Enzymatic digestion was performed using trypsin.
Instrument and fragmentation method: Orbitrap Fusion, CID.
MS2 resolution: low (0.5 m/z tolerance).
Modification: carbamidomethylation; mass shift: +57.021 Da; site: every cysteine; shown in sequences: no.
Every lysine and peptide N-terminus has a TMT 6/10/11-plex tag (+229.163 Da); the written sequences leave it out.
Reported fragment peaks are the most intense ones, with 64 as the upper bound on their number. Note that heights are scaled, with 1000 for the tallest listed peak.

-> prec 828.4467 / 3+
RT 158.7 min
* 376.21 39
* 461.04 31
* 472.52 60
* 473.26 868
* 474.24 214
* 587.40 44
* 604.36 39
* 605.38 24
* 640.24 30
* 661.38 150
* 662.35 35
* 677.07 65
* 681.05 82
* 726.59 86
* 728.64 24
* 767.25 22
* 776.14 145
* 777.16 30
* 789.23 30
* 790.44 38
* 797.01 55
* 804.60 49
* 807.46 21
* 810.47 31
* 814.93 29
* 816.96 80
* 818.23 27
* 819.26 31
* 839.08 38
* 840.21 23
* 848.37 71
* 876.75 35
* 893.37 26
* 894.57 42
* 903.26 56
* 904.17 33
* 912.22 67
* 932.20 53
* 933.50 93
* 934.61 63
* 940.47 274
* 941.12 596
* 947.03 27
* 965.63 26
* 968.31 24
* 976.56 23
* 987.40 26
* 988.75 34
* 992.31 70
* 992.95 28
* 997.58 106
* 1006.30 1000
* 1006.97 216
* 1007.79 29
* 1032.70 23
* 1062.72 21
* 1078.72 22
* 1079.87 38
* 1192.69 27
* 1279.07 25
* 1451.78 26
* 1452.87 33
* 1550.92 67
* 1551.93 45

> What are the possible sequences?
{"MLISGYALNCVVGSQGMPK": "high"}

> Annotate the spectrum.
  376.21 y1
  473.26 y2
  587.40 b3
  604.36 y3
  661.38 y4
  662.35 y4 isotope
  726.59 b11++
  776.14 b12++
  804.60 b13++
  894.57 b6
  933.50 y7
  934.61 y7 isotope
  965.63 b7
  1006.30 b17++
  1032.70 y8
  1078.72 b8
  1192.69 b9
  1451.78 b11
  1550.92 b12
  1551.93 b12 isotope

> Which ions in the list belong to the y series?
y1, y2, y3, y4, y7 and y8.